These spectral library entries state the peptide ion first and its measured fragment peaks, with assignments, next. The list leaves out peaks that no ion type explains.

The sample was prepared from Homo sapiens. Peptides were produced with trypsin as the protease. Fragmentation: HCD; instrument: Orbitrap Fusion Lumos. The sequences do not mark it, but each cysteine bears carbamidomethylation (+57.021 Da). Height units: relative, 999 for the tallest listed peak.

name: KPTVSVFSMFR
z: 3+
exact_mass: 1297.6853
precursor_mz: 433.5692
mass: [120.081, 158.093, 173.129, 175.120, 201.124, 305.161, 322.189, 453.229, 495.295, 513.304, 540.261, 612.373, 687.329]
RelativeIntensity: [999, 81, 66, 344, 76, 94, 135, 166, 131, 139, 536, 247, 288]
ann: ["immonium F", "y1-NH3", "int TV-CO", "y1", "int TV", "y2-NH3", "y2", "y3", "b5-H2O", "b5", "y4", "b6", "y5"]
Probability correct: 0.99

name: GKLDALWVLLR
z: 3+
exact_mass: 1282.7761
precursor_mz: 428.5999
mass: [158.092, 159.092, 175.119, 185.165, 186.123, 213.160, 271.178, 288.203, 300.157, 335.208, 401.288, 413.238, 414.237, 485.274, 500.357, 570.361, 598.359, 686.436, 784.437]
RelativeIntensity: [100, 999, 411, 103, 97, 81, 95, 341, 151, 120, 956, 76, 125, 312, 956, 90, 393, 490, 125]
ann: ["y1-NH3", "immonium W", "y1", "int VL-CO", "b2", "int VL", "y2-NH3", "y2", "int LDA", "y5-NH3++", "y3", "int LDAL", "b4", "b5", "y4", "a6", "b6", "y5", "b7"]
Probability correct: 0.99

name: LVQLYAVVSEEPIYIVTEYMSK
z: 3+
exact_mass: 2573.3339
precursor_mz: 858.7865
mass: [183.149, 185.164, 211.144, 213.159, 217.081, 234.144, 341.218, 346.125, 371.156, 374.207, 454.304, 528.251, 657.295, 672.353, 688.404, 758.340, 787.472, 886.536, 970.491, 1133.555, 1246.648, 1343.690]
RelativeIntensity: [468, 182, 232, 173, 197, 204, 474, 229, 238, 231, 194, 314, 170, 206, 420, 651, 518, 285, 667, 999, 235, 933]
ann: ["int PI-CO", "a2", "int PI", "b2", "int SE", "y2", "b3", "int SEE", "y6-NH3++", "int PIY", "b4", "y4", "y5", "y11++", "b6", "y6", "b7", "b8", "y8", "y9", "y10", "y11"]
Probability correct: 0.99